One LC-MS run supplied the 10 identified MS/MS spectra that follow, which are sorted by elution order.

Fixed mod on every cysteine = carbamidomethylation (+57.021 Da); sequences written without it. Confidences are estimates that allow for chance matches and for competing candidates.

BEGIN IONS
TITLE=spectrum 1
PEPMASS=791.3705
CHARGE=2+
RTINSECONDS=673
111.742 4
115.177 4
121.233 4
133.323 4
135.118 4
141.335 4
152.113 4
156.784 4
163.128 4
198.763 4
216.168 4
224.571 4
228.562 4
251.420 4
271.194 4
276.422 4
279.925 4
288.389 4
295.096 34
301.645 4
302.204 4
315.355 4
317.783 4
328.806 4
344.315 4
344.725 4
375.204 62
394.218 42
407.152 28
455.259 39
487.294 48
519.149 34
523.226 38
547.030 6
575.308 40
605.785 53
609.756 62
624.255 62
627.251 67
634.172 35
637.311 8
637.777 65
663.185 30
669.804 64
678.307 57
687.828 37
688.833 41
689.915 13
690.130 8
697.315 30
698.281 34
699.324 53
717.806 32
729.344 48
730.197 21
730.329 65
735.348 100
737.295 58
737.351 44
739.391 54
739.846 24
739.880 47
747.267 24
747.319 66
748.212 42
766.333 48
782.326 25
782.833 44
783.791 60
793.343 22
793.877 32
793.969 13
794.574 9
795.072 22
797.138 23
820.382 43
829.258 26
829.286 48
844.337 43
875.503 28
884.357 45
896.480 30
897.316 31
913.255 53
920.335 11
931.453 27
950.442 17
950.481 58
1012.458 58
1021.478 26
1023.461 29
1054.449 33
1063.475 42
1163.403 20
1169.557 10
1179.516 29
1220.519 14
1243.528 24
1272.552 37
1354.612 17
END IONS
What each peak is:
b4 455.259
y7 884.357
y8 1012.458
b11 1272.552
y11 1354.612
Top candidate: VQINDKDDTNEYK
Confidence: very likely, 90%
Molecular formula: C66H104N18O27
Intensity explained: 7%
Organism: Homo sapiens
Neutral mass: 1580.726 Da
Looks chimeric with: EGCGDDNVCNSNLK, charge 2, m/z 791.32; its peaks: b5 519.149, y5 575.308, b6 634.172, b7 748.212, y9 1063.475

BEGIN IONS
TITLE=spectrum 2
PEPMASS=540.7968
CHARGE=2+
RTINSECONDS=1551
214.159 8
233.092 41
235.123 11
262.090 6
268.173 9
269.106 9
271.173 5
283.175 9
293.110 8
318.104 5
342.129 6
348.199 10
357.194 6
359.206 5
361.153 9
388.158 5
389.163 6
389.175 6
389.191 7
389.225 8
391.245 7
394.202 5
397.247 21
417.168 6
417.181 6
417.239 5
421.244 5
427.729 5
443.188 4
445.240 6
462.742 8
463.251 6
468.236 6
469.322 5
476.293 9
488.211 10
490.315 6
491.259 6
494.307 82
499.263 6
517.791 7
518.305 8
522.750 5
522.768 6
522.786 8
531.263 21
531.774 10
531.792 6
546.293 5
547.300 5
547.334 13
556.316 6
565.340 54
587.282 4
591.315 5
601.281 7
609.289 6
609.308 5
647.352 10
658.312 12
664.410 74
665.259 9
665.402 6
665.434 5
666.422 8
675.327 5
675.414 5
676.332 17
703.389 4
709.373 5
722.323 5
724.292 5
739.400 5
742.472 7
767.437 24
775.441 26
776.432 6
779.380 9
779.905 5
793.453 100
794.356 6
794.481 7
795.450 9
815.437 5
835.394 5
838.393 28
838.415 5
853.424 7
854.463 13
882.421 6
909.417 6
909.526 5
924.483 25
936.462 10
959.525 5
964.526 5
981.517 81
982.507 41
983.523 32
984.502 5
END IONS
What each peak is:
y5 2+ 283.175
PHL internal 348.199
y3 397.247
b4 417.181
y8 2+ 462.742
y4-H2O 476.293
y9 2+ 491.259
y4 494.307
precursor-H2O 2+ 531.792
y5 565.340
b6 587.282
y6 664.410
y7-H2O 775.441
y7-NH3 776.432
y7 793.453
y8 924.483
y9 981.517
Top candidate: VGMEVAPHLK
Confidence: near certain, 99%
Molecular formula: C48H81N13O13S
Intensity explained: 43%
Organism: Homo sapiens
Neutral mass: 1079.579 Da

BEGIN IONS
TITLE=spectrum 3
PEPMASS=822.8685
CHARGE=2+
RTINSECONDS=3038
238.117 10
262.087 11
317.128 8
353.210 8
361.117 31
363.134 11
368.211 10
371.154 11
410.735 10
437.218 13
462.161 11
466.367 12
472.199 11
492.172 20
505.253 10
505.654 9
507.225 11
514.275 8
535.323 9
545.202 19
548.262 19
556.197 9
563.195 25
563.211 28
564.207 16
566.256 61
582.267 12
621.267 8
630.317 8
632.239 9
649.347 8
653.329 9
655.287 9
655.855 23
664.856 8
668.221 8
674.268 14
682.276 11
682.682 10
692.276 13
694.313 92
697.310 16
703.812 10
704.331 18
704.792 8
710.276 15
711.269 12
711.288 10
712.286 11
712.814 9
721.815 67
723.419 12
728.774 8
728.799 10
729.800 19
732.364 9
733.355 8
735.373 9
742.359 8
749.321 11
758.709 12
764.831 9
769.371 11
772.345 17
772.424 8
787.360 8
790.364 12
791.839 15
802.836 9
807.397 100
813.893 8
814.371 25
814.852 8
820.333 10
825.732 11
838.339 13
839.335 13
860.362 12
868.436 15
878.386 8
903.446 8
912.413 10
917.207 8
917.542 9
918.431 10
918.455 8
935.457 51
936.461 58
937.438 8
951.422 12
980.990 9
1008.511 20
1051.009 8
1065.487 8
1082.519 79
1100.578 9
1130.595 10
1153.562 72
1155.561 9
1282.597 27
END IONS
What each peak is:
TC internal 262.087
CEA internal 361.117
b3 363.134
y3 437.218
TCEA internal 462.161
b4 492.172
b5-H2O 545.202
b5 563.211
y4 566.256
b6-H2O 692.276
y5 694.313
b6 710.276
y11-H2O 2+ 712.814
y11 2+ 721.815
y12 2+ 772.345
y6-NH3 790.364
y6 807.397
b7-H2O 820.333
b7 838.339
b7 13C 839.335
y7-NH3 918.431
y7 935.457
y7 13C 936.461
b8 951.422
y8-NH3 1065.487
y8 1082.519
y9 1153.562
y10 1282.597
Top candidate: TTCEAFQLQEFDR
Confidence: near certain, 99%
Molecular formula: C70H105N19O25S
Intensity explained: 53%
Organism: Homo sapiens
Neutral mass: 1643.722 Da

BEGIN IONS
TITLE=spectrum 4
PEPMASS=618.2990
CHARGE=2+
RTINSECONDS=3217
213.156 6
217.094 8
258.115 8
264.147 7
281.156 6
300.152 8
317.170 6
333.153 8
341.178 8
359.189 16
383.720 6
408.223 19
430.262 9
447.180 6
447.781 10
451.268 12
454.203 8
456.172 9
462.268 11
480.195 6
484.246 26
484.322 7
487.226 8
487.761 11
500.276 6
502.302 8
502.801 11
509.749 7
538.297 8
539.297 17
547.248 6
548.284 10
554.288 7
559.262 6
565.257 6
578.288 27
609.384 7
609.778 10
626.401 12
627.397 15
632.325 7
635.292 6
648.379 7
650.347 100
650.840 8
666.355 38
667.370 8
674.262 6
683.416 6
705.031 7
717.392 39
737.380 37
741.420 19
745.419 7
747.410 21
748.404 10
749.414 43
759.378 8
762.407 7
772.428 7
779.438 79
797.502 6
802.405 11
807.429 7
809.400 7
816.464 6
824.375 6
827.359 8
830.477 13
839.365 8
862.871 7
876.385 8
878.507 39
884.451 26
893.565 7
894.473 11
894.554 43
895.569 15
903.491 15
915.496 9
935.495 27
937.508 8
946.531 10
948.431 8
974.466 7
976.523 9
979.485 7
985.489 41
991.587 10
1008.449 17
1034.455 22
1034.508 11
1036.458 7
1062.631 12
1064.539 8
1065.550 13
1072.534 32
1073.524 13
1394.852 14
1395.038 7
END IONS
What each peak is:
y5-NH3 2+ 317.170
y3 408.223
y8-H2O 2+ 484.246
precursor-NH3 2+ 609.778
y5 650.347
y6 737.380
y7 884.451
y8 985.489
y9 1072.534
Top candidate: YSTFSEIFNK
Confidence: near certain, 99%
Molecular formula: C58H82N12O18
Intensity explained: 21%
Organism: Homo sapiens
Neutral mass: 1234.583 Da

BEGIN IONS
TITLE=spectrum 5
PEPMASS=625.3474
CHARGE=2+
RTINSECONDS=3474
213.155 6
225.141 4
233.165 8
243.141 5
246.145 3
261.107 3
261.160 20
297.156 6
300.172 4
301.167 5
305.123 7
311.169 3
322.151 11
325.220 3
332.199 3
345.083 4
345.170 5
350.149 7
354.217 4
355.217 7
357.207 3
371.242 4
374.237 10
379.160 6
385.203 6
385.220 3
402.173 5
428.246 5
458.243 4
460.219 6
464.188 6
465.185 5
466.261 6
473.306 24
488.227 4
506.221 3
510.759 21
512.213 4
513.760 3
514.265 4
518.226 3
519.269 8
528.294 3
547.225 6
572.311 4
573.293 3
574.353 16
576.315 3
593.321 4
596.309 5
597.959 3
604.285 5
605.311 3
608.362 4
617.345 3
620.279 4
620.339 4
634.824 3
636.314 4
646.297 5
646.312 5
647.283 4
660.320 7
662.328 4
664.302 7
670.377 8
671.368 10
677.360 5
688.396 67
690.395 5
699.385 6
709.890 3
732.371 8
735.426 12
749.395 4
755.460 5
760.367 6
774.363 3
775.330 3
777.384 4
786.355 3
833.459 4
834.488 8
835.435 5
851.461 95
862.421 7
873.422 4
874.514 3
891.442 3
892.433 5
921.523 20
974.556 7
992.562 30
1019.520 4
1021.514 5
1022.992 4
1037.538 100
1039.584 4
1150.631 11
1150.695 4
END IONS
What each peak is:
y2 261.160
WY-CO internal 322.151
WY internal 350.149
y3-NH3 357.207
a3 371.242
y3 374.237
YNT internal 379.160
NTVL internal 428.246
WYN internal 464.188
y4 473.306
y8-NH3 2+ 510.759
y8 2+ 519.269
y5 574.353
y6-H2O 670.377
y6-NH3 671.368
y6 688.396
a6 749.395
b6-NH3 760.367
b6 777.384
y7-H2O 833.459
y7 851.461
y8-H2O 1019.520
y8 1037.538
y9 1150.631
Top candidate: VLWYNTVLNK
Confidence: near certain, 99%
Molecular formula: C60H92N14O15
Intensity explained: 54%
Organism: Homo sapiens
Neutral mass: 1248.680 Da

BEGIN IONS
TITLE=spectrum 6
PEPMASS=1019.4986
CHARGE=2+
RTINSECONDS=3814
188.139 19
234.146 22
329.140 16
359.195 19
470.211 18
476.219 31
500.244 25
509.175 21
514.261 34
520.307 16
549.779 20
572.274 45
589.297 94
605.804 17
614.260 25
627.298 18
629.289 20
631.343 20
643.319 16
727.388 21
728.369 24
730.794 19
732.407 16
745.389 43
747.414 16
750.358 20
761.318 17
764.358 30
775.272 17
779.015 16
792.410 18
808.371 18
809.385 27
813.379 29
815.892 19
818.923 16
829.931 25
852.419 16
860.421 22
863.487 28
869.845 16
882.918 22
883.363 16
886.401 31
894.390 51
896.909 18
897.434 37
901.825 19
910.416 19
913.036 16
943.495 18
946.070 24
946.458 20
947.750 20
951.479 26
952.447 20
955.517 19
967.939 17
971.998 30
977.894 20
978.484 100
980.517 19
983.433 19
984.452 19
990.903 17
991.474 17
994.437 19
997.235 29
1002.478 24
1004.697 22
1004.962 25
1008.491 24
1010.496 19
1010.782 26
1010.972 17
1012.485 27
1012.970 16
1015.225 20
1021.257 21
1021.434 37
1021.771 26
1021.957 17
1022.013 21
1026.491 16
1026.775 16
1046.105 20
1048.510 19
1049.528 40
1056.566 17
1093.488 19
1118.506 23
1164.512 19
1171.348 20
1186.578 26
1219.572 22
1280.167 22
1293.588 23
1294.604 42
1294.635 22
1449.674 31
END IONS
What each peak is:
b4 476.219
b5-NH3 572.274
b5 589.297
b6-NH3 629.289
b7-H2O 727.388
b7-NH3 728.369
b7 745.389
y7 808.371
b8 860.421
y9 978.484
precursor-H2O 2+ 1010.496
precursor-NH3 2+ 1010.972
y10 1049.528
y12 1293.588
y14 1449.674
Top candidate: FVNDLGVDEAGIDQDGVFK
Confidence: very likely, 90%
Molecular formula: C90H136N22O32
Intensity explained: 23%
Organism: Homo sapiens
Neutral mass: 2036.983 Da

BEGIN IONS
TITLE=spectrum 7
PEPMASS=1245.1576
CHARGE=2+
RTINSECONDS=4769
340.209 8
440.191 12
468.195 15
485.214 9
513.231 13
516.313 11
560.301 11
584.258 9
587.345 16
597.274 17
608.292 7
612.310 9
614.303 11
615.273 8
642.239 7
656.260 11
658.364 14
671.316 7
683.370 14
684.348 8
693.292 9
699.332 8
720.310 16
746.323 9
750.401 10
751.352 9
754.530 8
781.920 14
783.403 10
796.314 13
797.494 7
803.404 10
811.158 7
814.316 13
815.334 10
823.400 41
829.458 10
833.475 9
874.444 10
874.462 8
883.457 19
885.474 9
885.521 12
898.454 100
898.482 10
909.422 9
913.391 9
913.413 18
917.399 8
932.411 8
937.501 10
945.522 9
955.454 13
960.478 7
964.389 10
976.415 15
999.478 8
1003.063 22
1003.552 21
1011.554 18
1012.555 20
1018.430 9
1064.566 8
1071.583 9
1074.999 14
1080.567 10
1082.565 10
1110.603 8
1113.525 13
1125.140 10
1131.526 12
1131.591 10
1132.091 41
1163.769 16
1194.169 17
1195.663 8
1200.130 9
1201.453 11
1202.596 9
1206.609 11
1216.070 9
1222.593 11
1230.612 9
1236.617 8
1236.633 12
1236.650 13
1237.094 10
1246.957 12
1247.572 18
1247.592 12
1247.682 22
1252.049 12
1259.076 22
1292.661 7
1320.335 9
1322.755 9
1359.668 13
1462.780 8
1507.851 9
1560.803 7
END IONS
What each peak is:
b4-NH3 468.195
b4 485.214
b7-NH3 693.292
y7-H2O 783.403
b8 823.400
y8 898.454
y18-H2O 2+ 945.522
y19 2+ 1003.063
y9 1011.554
y9 13C 1012.555
y10 1110.603
y21 2+ 1131.591
precursor-NH3 2+ 1236.650
b12 1292.661
Top candidate: LNPCPAGIIDQLSVIPNSNEPLK
Confidence: very likely, 90%
Molecular formula: C109H181N29O35S
Intensity explained: 23%
Organism: Homo sapiens
Neutral mass: 2488.301 Da

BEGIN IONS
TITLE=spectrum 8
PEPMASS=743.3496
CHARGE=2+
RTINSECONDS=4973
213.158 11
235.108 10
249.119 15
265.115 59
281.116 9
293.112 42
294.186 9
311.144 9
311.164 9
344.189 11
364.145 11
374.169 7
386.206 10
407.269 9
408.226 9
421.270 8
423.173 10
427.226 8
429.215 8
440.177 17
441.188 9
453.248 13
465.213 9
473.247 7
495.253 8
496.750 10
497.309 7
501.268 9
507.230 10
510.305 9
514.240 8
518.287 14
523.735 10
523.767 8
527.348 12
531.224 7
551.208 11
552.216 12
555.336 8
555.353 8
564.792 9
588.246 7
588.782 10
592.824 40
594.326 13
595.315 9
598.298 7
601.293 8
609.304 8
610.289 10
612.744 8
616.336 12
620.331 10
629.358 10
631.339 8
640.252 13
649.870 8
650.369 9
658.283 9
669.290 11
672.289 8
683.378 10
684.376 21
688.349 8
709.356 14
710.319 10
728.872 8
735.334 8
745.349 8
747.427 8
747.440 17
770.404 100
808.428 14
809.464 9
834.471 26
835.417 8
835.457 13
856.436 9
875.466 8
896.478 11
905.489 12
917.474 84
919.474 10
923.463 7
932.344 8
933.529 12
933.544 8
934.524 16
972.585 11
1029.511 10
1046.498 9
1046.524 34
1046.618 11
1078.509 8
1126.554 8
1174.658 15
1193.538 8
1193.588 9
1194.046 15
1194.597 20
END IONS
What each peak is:
a2 265.115
b2 293.112
y3 407.269
FFL internal 408.226
b3 440.177
y8 2+ 523.767
b4-H2O 551.208
y9-NH3 2+ 588.782
y5 683.378
y6 770.404
y7 917.474
y8-NH3 1029.511
y8 1046.524
y9 1193.588
Top candidate: EYFEFSEFFLK
Confidence: near certain, 99%
Molecular formula: C75H96N12O20
Intensity explained: 31%
Organism: Homo sapiens
Neutral mass: 1484.685 Da

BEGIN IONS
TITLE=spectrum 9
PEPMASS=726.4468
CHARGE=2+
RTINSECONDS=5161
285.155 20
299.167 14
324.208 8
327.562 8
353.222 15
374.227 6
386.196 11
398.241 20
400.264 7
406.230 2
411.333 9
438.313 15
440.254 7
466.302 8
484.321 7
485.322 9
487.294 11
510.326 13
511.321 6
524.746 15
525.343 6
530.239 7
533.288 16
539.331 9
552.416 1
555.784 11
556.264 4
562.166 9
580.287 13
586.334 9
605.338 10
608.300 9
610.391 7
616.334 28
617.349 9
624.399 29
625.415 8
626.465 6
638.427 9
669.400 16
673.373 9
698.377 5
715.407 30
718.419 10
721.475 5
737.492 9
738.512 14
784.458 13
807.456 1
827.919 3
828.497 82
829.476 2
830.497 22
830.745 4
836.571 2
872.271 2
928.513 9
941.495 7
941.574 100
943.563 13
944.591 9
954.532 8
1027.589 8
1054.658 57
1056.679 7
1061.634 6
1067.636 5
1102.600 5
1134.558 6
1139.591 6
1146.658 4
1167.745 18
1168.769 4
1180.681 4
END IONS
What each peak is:
b3 285.155
b4 398.241
y7-NH3 2+ 406.230
y4 487.294
b5 511.321
y5 616.334
b6 624.399
y6-NH3 698.377
y6 715.407
b7 737.492
y7 828.497
b8 836.571
y8 941.574
y9 1054.658
y10 1167.745
Top candidate: GQVLILLVEQALR
Confidence: near certain, 99%
Molecular formula: C66H118N18O18
Intensity explained: 46%
Organism: Homo sapiens
Neutral mass: 1450.879 Da

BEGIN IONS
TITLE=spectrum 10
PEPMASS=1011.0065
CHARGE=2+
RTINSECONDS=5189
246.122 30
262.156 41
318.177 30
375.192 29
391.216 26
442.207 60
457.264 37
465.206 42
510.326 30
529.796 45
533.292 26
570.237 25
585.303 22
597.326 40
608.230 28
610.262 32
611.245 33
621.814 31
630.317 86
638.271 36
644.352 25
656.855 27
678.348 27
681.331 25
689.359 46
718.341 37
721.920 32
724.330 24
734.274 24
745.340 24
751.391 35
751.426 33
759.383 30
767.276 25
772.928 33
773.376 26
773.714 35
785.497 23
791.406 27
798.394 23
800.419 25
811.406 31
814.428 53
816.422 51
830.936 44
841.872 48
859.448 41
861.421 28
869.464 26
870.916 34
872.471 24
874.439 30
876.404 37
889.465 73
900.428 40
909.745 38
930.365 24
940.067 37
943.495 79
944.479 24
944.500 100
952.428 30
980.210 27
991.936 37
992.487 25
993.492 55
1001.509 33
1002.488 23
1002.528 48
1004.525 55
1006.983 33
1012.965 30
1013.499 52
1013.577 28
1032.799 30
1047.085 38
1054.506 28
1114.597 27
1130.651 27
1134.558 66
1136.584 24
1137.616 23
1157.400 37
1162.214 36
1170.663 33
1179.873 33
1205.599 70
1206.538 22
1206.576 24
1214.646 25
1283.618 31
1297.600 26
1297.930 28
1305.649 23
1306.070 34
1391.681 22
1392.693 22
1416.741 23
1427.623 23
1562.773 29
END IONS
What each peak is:
a2 246.122
y3 375.192
b4-H2O 442.207
b6 630.317
b8 816.422
y16 2+ 830.936
b9-H2O 869.464
y17 2+ 874.439
y9-H2O 1001.509
b10 1002.488
y10 1134.558
y11 1205.599
y13 1391.681
y13 13C 1392.693
Top candidate: SWSVGLSVADMVDSIVNNK
Confidence: very likely, 90%
Molecular formula: C87H141N23O30S
Intensity explained: 17%
Organism: Homo sapiens
Neutral mass: 2019.998 Da

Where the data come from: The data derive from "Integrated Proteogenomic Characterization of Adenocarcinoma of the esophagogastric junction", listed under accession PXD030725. The sample material stems from Homo sapiens. Recorded for this sample: material: esophagogastric junction tissue. Enzyme used for proteolysis: trypsin. MS used: autoflex.